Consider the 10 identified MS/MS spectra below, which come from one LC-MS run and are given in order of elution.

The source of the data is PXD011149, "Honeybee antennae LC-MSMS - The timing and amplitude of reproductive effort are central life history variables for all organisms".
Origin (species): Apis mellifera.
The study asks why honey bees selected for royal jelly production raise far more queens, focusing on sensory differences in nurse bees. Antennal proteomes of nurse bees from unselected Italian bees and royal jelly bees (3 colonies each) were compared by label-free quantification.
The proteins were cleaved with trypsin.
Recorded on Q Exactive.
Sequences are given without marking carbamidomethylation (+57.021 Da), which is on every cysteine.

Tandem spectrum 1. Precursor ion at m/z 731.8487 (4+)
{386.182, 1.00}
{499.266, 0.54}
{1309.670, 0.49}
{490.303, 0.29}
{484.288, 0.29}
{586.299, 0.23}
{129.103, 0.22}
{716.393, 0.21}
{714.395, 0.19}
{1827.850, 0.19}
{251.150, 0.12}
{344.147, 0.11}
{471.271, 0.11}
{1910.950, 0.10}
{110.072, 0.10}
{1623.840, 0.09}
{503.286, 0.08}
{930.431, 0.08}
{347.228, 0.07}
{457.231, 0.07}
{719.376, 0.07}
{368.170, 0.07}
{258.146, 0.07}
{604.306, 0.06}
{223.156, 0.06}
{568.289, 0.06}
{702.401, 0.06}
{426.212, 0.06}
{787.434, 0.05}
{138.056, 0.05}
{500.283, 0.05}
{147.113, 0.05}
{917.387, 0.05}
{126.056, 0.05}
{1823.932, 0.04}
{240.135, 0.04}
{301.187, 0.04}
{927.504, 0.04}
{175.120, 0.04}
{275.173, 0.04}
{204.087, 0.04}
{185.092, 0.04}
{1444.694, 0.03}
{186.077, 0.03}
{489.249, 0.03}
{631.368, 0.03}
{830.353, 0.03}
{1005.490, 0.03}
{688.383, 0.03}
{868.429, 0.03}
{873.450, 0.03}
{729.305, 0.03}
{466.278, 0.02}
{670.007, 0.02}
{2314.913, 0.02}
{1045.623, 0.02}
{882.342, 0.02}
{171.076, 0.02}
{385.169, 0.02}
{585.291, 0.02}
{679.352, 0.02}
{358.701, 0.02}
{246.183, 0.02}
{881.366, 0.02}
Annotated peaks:
y1 +K: 147.113
y6: 716.393
y6++: 358.701
y7 +A: 787.434
y12: 1309.670
y15 +GEK: 1623.840
y17 +AE: 1823.932
y18 +S: 1910.950
y19+++ +P: 670.007
b6: 729.305
b7 +T: 830.353
b8 +S: 917.387
y1-H2O: 129.103
y2-H2O: 258.146
y16-NH3++: 868.429
int. AAP: 240.135
int. PSAE: 385.169
Match: [+42.0106]-AEDKNETSPSAEGEKPPQEAAPSKQEK
Probability correct: 90%
Calculated mass: 2923.3683 Da
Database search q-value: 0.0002
Protein: Synaptic vesicle membrane protein VAT-1 homolog-like isoform X1 (409207, A0A7M7H0J4)
Residues whose order the peaks leave open: A1-E6, A11-E12, G13-K15, P16-A20, P22-E26

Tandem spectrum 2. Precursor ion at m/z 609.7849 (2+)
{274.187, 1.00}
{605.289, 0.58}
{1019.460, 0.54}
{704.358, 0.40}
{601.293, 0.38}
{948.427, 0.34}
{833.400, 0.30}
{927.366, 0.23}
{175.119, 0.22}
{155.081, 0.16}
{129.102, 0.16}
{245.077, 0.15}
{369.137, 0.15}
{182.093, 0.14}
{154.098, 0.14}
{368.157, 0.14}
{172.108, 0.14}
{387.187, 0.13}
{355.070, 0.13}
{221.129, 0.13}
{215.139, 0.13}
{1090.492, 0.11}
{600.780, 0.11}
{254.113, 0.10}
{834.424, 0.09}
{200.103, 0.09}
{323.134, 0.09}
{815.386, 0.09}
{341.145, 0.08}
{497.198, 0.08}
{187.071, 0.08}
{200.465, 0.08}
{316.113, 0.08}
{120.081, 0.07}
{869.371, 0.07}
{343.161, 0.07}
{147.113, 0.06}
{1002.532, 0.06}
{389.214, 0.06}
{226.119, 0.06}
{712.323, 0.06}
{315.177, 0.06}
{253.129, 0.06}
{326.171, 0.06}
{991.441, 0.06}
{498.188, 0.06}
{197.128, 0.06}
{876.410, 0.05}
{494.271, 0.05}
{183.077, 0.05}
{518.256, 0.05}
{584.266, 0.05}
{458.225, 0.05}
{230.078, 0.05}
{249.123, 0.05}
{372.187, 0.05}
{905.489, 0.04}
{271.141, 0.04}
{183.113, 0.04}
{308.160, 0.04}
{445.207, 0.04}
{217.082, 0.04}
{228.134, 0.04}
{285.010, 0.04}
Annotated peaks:
y1 +R: 175.119
y2 +V: 274.187
y3 +D: 389.214
y4 +E: 518.256
y5 +S: 605.289
y6 +V: 704.358
y7 +E: 833.400
y8 +D: 948.427
y9 +A: 1019.460
y10 +A: 1090.492
b2 +QA: 200.103
b3 +A: 271.141
y3-NH3: 372.187
y7-H2O: 815.386
b2-H2O: 182.093
b2-NH3: 183.077
b3-H2O: 253.129
b3-NH3: 254.113
b4-H2O: 368.157
b4-NH3: 369.137
b5-H2O: 497.198
b5-NH3: 498.188
b9-H2O: 927.366
a2: 172.108
parent-H2O++: 600.780
int. AD: 187.071
int. SE: 217.082
int. DE: 245.077
int. ADE: 316.113
Match: QAADEVSEDVR
Probability correct: 99%
Calculated mass: 1217.5524 Da
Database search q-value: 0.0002
Protein: Microtubule-associated protein futsch isoform X1 (LOC409051, A0A7M7L2Y3)
Residues whose order the peaks leave open: none

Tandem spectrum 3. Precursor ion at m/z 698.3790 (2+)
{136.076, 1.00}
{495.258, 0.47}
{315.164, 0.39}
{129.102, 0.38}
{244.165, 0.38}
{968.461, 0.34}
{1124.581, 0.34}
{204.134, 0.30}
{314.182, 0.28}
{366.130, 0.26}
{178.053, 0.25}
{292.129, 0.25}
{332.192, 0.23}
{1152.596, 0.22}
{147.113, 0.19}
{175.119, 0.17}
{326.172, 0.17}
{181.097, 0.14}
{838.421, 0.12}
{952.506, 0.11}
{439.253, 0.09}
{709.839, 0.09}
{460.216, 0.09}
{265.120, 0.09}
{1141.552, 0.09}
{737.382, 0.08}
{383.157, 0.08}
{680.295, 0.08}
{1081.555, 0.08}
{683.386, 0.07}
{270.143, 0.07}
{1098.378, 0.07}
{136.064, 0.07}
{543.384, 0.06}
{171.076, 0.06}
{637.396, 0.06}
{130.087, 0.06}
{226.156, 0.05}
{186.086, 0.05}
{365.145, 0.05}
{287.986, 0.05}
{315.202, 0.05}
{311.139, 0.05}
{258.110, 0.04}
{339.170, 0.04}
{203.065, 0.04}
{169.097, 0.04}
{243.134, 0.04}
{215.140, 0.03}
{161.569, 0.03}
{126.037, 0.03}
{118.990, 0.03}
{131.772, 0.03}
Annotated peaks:
y1 +K: 147.113
y2 +P: 244.165
y3 +A: 315.202
b8: 968.461
b9 +I: 1081.555
b10 +A: 1152.596
y1-H2O: 129.102
y1-NH3: 130.087
y2-H2O: 226.156
Match: REPVEEVEIAPK
Probability correct: 90%
Calculated mass: 1394.7405 Da
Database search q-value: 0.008
Protein: Reticulon-like protein (102656074, A0A7M7LMQ9)
Residues whose order the peaks leave open: R1-E8

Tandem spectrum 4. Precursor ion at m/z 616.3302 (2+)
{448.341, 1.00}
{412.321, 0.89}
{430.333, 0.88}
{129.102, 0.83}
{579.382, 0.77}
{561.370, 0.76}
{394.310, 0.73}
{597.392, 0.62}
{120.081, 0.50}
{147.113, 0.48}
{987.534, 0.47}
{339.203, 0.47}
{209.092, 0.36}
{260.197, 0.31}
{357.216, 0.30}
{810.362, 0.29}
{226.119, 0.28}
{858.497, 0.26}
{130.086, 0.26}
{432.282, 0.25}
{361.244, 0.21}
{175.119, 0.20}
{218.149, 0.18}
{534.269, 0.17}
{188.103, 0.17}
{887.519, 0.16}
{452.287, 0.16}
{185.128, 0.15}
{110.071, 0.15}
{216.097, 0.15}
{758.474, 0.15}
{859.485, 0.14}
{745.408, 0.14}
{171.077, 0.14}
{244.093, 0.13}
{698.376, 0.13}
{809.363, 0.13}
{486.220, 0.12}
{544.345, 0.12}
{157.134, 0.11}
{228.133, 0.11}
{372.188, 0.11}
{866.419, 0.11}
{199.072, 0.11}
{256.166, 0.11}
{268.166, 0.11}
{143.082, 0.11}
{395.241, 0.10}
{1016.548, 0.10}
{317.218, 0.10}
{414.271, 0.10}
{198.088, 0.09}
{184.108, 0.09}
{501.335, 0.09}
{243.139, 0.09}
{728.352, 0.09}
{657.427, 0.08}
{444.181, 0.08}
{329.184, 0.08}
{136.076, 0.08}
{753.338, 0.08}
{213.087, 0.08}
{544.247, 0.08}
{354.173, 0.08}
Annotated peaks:
y1 +K: 147.113
y2 +A: 218.149
y3 +V: 317.218
y5 +NL: 544.345
y6 +L: 657.427
y7 +T: 758.474
y8 +E: 887.519
y9 +E: 1016.548
b2 +NT: 216.097
y1-H2O: 129.102
y1-NH3: 130.086
b2-H2O: 198.088
b2-NH3: 199.072
a2: 188.103
Match: NTEETLNLVAK
Probability correct: 90%
Calculated mass: 1230.6456 Da
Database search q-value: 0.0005
Protein: Uncharacterized protein LOC725439 (LOC725439, A0A7M7IGK5)
Residues whose order the peaks leave open: N1-T2, N7-L8

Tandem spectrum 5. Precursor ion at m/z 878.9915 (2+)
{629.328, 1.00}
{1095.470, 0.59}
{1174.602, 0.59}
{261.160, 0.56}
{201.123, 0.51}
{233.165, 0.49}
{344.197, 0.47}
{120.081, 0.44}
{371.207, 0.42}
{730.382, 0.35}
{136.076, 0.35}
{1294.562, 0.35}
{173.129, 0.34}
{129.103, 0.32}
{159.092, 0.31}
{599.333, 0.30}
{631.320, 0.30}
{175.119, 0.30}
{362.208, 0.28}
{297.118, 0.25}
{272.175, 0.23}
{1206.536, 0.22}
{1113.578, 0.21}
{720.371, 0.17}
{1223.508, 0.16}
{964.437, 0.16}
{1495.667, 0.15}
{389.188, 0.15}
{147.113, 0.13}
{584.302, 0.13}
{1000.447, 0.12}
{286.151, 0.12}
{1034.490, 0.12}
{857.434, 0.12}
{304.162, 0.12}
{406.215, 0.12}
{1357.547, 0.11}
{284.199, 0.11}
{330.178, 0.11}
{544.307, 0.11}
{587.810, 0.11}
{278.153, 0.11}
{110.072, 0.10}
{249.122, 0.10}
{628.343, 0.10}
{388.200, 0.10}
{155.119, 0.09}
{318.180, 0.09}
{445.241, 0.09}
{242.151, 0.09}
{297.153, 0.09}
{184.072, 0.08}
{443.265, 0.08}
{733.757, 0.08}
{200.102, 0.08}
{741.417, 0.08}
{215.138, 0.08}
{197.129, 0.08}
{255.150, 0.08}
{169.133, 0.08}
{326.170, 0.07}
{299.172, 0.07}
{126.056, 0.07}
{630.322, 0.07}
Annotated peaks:
y1 +K: 147.113
y4 +PNS: 445.241
y5 +V: 544.307
y7 +AD: 730.382
y11: 1174.602
y11++: 587.810
b3 +WIA: 371.207
y1-H2O: 129.103
y3-H2O: 330.178
a2: 272.175
H immonium: 110.072
W immonium: 159.092
Match: WIAVLPPHIADVPNSK
Probability correct: 90%
Calculated mass: 1755.9672 Da
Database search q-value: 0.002
Protein: Flavin reductase (NADPH) isoform X1 (412445, A0A7M7R7R9)
Residues whose order the peaks leave open: W1-A3, V4-L5, P6-I9, A10-D11, P13-S15

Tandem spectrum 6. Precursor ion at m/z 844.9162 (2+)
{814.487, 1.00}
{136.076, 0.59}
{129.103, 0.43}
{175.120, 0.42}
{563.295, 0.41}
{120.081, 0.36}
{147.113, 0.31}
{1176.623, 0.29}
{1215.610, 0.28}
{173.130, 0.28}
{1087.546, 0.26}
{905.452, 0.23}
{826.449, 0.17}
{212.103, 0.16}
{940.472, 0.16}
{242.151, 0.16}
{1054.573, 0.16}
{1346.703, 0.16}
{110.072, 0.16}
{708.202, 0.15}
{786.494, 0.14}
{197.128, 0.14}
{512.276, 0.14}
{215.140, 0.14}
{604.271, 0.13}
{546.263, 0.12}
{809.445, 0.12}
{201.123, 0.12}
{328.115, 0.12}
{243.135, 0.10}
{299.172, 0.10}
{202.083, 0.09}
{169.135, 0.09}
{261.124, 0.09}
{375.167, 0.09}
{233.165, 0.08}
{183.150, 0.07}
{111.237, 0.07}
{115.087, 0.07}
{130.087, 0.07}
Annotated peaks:
y1 +R: 175.120
y4 +PYQ: 563.295
y6 +FV: 809.445
y7 +M: 940.472
y8 +F: 1087.546
y9 +Q: 1215.610
b2 +YP: 261.124
b3 +N: 375.167
y4-NH3: 546.263
F immonium: 120.081
Y immonium: 136.076
Match: YPNVQFMFVPYQR
Probability correct: 99%
Calculated mass: 1687.8181 Da
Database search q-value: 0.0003
Protein: Glucose dehydrogenase [FAD, quinone] (LOC410733, A0A7M7GC96)
Residues whose order the peaks leave open: Y1-P2, F8-V9, P10-Q12

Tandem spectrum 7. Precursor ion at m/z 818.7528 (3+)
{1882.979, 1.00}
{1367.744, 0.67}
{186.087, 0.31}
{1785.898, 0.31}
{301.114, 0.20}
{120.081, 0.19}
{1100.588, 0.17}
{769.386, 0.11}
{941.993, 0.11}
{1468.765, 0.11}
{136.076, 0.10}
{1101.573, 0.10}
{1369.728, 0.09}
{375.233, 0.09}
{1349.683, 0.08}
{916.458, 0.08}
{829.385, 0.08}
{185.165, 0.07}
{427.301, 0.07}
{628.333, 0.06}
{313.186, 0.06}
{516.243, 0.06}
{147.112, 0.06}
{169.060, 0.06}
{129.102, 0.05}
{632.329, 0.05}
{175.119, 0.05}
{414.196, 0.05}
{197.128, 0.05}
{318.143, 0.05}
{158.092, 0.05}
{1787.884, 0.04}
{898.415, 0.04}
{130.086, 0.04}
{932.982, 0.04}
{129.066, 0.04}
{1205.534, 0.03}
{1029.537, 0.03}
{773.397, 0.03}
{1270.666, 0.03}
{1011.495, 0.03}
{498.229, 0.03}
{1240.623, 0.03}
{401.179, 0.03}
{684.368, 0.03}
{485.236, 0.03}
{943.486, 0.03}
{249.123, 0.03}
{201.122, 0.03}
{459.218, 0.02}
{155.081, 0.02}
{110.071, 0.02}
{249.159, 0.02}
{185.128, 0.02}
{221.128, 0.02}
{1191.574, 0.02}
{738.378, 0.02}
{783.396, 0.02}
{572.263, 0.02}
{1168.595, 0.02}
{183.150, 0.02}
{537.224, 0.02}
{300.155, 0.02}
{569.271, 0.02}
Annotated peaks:
y1 +R: 175.119
y3 +SI: 375.233
y6 +AAD: 632.329
y7 +H: 769.386
y8 +F: 916.458
y9 +L: 1029.537
y10 +A: 1100.588
y12 +AV: 1270.666
y13 +P: 1367.744
y13++: 684.368
y14 +T: 1468.765
y17 +PGY: 1785.898
y18 +P: 1882.979
y18++: 941.993
b2 +NA: 186.087
b3 +D: 301.114
b4 +I: 414.196
b5 +A: 485.236
b6 +S: 572.263
y18-H2O++: 932.982
b2-NH3: 169.060
a2: 158.092
int. PG: 155.081
int. IA: 185.128
int. SI: 201.122
int. ADI: 300.155
int. PGY: 318.143
int. PPGYT: 516.243
H immonium: 110.071
F immonium: 120.081
Y immonium: 136.076
Match: NADIASPPGYTPAVALFHAADSIR
Probability correct: 99%
Calculated mass: 2453.2339 Da
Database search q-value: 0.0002
Protein: ER membrane protein complex subunit 4 (412349, A0A7M7R7J8)
Residues whose order the peaks leave open: N1-A2, P8-Y10, A13-V14, A19-D21, S22-I23

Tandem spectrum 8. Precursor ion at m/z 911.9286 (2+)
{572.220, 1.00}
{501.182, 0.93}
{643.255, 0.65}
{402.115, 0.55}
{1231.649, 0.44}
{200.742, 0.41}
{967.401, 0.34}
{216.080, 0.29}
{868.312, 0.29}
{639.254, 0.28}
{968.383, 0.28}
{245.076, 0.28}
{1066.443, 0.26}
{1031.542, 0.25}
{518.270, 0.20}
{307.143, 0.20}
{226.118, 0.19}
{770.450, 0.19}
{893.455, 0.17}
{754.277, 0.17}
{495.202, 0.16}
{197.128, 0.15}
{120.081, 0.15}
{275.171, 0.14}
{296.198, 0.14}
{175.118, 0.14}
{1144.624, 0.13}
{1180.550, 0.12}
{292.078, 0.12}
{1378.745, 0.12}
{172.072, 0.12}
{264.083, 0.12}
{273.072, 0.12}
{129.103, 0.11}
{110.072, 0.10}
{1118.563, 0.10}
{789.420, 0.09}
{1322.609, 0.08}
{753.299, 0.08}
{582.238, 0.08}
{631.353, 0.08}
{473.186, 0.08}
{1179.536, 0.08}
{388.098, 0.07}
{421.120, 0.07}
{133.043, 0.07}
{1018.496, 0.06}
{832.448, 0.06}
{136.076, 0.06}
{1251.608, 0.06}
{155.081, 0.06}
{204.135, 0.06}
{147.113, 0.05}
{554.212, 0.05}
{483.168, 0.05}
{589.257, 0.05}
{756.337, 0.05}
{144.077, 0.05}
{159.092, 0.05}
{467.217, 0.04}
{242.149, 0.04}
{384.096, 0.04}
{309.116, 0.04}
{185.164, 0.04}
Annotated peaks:
y1 +K: 147.113
y2 +G: 204.135
y3 +A: 275.171
y5 +GW: 518.270
y6 +L: 631.353
y8 +SA: 789.420
y10 +IE: 1031.542
y11 +I: 1144.624
y12 +S: 1231.649
b2 +CM: 292.078
b3 +E: 421.120
y1-H2O: 129.103
a1: 133.043
a2: 264.083
W immonium: 159.092
Match: CMENGSIIESALGWAGK
Probability correct: 99%
Calculated mass: 1821.8390 Da
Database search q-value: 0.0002
Protein: Peroxisomal multifunctional enzyme type 2 (LOC409986, A0A7M7H4U4)
Residues whose order the peaks leave open: C1-M2, N4-G5, I8-E9, S10-A11, G13-W14

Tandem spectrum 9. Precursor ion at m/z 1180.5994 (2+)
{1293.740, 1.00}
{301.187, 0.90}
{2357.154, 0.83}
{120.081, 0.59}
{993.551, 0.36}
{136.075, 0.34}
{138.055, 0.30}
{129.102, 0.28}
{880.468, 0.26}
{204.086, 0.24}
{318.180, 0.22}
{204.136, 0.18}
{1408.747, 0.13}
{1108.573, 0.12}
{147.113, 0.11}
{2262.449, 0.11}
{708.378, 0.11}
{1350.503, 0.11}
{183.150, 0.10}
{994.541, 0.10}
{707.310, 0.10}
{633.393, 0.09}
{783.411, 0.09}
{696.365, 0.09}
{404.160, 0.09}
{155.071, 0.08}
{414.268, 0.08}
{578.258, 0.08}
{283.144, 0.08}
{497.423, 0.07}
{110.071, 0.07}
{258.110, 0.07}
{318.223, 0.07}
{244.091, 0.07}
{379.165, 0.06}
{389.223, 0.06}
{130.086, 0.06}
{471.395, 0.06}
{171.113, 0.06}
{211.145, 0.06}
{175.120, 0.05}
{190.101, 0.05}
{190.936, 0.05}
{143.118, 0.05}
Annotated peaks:
y1 +K: 147.113
y2 +G: 204.136
y3 +P: 301.187
y4 +L: 414.268
y12: 1293.740
y13 +D: 1408.747
b2 +GI: 171.113
b3 +F: 318.180
y1-H2O: 129.102
y1-NH3: 130.086
y13-NH3++: 696.365
b5-NH3: 578.258
b6-NH3: 707.310
a2: 143.118
int. PL-CO: 183.150
int. PL: 211.145
int. NE: 244.091
H immonium: 110.071
F immonium: 120.081
Y immonium: 136.075
Match: GIFYNEEVDPLSGHLFQLPGK
Probability correct: 90%
Calculated mass: 2359.1848 Da
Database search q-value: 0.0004
Protein: Cytochrome P450 6k1 (552418, A0A7M7R984)
Residues whose order the peaks leave open: G1-I2, Y4-V8, P10-Q17

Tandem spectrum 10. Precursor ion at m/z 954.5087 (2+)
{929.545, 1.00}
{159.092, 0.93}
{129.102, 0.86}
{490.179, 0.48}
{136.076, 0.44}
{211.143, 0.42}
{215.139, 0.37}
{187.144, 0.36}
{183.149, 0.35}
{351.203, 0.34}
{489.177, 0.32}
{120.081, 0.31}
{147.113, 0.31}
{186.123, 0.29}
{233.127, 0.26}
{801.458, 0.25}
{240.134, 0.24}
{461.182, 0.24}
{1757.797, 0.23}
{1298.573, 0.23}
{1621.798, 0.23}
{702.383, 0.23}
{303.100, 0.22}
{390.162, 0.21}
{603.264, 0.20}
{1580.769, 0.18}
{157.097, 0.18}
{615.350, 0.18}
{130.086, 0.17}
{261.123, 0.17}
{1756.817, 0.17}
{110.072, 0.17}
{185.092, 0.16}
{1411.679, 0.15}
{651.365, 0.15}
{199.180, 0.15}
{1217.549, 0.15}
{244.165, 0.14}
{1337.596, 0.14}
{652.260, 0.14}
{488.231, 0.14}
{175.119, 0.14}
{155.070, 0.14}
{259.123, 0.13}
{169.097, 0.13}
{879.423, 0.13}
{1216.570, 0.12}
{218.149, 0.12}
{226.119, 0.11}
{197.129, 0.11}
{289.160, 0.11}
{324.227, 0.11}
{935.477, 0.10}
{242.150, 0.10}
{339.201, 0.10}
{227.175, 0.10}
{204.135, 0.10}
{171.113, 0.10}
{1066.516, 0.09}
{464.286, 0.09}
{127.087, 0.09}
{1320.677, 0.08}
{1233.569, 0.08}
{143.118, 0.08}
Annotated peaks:
y1 +K: 147.113
y2 +P: 244.165
y9: 929.545
y12 +EFD: 1320.677
b2 +TI: 215.139
y1-H2O: 129.102
y1-NH3: 130.086
b2-H2O: 197.129
a2: 187.144
int. PGA: 226.119
int. IIP: 324.227
int. PYE: 390.162
int. PYEFD: 652.260
F immonium: 120.081
Y immonium: 136.076
Match: TIIPYEFDPGAFLLSPK
Probability correct: 90%
Calculated mass: 1907.0081 Da
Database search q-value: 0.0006
Protein: Cytochrome P450 6AS5 (CYP6AS5, A0A8U0WQI8)
Residues whose order the peaks leave open: T1-I2, I3-Y5, E6-D8, P9-S15